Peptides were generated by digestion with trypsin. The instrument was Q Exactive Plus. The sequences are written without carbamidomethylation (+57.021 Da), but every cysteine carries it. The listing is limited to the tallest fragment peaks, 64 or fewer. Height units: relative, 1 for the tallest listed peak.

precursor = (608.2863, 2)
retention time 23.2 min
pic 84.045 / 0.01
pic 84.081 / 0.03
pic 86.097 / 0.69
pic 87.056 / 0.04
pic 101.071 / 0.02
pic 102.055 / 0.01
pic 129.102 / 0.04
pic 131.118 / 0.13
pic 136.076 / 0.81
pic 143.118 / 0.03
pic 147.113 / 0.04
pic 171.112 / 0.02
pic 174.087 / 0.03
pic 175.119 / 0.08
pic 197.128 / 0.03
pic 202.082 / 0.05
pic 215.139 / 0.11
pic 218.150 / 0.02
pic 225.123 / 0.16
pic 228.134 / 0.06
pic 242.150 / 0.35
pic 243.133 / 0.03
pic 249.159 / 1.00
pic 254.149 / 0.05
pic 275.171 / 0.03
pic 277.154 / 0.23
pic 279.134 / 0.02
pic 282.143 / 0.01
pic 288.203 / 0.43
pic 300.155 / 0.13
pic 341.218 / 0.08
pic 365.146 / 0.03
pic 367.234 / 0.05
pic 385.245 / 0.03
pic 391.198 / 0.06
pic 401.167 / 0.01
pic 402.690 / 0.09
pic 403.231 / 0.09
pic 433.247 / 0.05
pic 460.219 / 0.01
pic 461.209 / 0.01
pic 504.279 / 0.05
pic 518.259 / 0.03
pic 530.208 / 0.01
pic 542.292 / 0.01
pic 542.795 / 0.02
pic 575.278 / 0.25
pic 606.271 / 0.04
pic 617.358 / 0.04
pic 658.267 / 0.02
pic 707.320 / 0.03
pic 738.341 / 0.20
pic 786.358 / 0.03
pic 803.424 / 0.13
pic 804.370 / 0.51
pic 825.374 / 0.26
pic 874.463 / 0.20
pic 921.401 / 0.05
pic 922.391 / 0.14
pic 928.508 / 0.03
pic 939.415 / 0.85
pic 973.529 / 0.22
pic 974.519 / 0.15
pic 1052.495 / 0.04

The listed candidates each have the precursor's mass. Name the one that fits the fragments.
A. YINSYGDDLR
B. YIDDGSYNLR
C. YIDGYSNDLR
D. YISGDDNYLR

The answer is A. Match counts for b and y ions: 11 for A, 5 for B, 6 for C and 5 for D.

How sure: 99%
Peak annotations:
86.097: immonium L/I
87.056: immonium N
136.076: immonium Y
174.087: int(NS-CO)
175.119: y1
202.082: int(NS)
228.134: int(IN)
249.159: a2
277.154: b2
288.203: y2
365.146: int(NSY)
391.198: b3
401.167: int(GDDL)
403.231: y3
460.219: b4-H2O
518.259: y4
575.278: y5
738.341: y6
825.374: y7
921.401: y8-H2O
922.391: y8-NH3
939.415: y8
1052.495: y9
Apparently also in the isolation window: LQVAGEIASQAK (2+, m/z 607.84): y1 147.113, y2 218.150, b2 242.150, b3 341.218, y5 504.279, y6 617.358, y8 803.424, y9 874.463, y10 973.529